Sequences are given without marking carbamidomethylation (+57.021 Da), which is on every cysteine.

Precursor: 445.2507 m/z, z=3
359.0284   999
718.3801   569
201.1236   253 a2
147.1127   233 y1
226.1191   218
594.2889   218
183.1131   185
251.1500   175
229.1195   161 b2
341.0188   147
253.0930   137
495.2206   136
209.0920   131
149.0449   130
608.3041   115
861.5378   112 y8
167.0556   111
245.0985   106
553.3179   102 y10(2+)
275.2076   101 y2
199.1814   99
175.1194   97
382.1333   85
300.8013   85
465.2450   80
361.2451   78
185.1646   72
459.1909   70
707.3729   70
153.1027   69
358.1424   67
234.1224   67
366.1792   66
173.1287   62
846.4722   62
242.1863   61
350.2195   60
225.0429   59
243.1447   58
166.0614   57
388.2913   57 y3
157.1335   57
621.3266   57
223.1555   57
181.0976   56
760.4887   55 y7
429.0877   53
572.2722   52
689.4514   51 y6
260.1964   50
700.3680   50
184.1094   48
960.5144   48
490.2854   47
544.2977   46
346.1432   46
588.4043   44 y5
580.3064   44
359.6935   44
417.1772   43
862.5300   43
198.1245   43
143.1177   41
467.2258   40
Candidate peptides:
#1 LDPM(+15.99)TATSLLKK, firm, 99%
Mods: oxidation on M4; Formula: C58H104N14O19S; Calculated mass: 1332.7323 Da; Bonds covered: 8 of 11; Neutral mass: 1332.730 Da
Likely also present: VLHDEILNKPMETLK [z=4] - y2 260.1964, b3 350.2195, y3 361.2451, b4 465.2450, y4 490.2854, b5 594.2889, y5 621.3266, b6 707.3729, y6 718.3801, y7 846.4722, y8 960.5144

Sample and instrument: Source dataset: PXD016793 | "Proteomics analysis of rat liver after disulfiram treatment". Species sampled: Rattus norvegicus. Digestion was done with trypsin. The instrument was Q Exactive, and the fragmentation method was HCD.